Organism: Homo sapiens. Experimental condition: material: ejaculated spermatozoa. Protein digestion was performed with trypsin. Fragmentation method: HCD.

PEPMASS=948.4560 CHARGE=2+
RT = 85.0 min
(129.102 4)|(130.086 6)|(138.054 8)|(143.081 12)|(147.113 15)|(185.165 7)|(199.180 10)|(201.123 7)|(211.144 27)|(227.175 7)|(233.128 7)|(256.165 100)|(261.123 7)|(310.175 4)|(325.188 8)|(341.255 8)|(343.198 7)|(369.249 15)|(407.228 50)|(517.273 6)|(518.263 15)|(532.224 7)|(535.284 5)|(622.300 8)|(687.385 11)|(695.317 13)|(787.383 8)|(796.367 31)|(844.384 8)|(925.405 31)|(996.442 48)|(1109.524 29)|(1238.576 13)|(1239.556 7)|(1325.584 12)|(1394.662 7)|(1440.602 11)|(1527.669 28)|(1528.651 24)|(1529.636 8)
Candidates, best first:
- AALLSN(+0.98)SELAETC(+57.02)QPYK: 0.99
PTMs: deamidation on N6 and carbamidomethylation on C13 | Formula: C81H130N20O30S | Calculated mass: 1894.8982 Da | Mass error: -0.4 ppm | Measured neutral mass: 1894.897 Da
Peak annotations: b3 256.165; y3 407.228; y8 996.442; y6 796.367; y7 925.405; y9 1109.524; y13 1527.669; y4-17 518.263; y1 147.113; b4 369.249; y10 1238.576; y5 695.317; b2 143.081; internal LL-28 199.180; a4 341.255; b8 787.383; internal LL 227.175; internal LS 201.123; internal PY 261.123; internal PY-28 233.128; y4-18 517.273; y1-17 130.086; y4 535.284; y2 310.175; y1-18 129.102